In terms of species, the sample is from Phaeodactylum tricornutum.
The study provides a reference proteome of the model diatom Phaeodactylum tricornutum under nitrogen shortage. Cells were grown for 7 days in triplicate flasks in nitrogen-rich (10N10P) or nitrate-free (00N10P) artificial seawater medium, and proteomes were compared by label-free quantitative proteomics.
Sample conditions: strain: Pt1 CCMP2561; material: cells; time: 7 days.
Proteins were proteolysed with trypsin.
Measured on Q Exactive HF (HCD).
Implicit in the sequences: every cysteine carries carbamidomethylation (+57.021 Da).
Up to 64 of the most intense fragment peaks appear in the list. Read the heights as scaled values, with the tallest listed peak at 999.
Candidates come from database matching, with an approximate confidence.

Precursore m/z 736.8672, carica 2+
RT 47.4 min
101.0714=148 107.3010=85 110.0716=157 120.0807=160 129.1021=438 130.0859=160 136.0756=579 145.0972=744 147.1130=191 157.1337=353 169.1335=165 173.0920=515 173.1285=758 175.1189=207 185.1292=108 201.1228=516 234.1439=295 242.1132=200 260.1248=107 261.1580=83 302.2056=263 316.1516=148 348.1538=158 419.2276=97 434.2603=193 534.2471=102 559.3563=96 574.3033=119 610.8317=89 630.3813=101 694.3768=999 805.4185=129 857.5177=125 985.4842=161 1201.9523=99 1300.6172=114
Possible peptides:
#1 TASLDYQPYSLSK (prob. 99%)
Formula: C66H101N15O23; Theoretical neutral mass: 1471.7195 Da; Mass error: +0.3 ppm; From protein: NAD-dependent epimerase/dehydratase domain-containing protein (PTTT1_LOCUS32753, A0A8J9S9Z5); Position in protein: 164-176; Organism: Phaeodactylum tricornutum; Neutral mass: 1471.720 Da; Order taken from the database: T1-A2, L4-D5, Y6-Q7, P8-Y9, S10-L11
Annotated peaks:
101.0714=148(Imm-Q) 107.3010=85(n/a) 110.0716=157(n/a) 120.0807=160(n/a) 129.1021=438(y(1)-H2O) 130.0859=160(y(1)-NH3) 136.0756=579(Imm-Y) 145.0972=744(a(2)) 147.1130=191(y(1)) 157.1337=353(n/a) 169.1335=165(n/a) 173.0920=515(b(2)) 173.1285=758(internal SL-CO) 175.1189=207(n/a) 185.1292=108(n/a) 201.1228=516(internal SL) 234.1439=295(y(2)) 242.1132=200(b(3)-H2O) 260.1248=107(b(3)) 261.1580=83(n/a) 302.2056=263(n/a) 316.1516=148(internal SLD) 348.1538=158(internal PYS) 419.2276=97(n/a) 434.2603=193(y(4)) 534.2471=102(n/a) 559.3563=96(n/a) 574.3033=119(n/a) 610.8317=89(n/a) 630.3813=101(n/a) 694.3768=999(y(6)) 805.4185=129(y(7)-NH3) 857.5177=125(n/a) 985.4842=161(y(8)) 1201.9523=99(n/a) 1300.6172=114(n/a)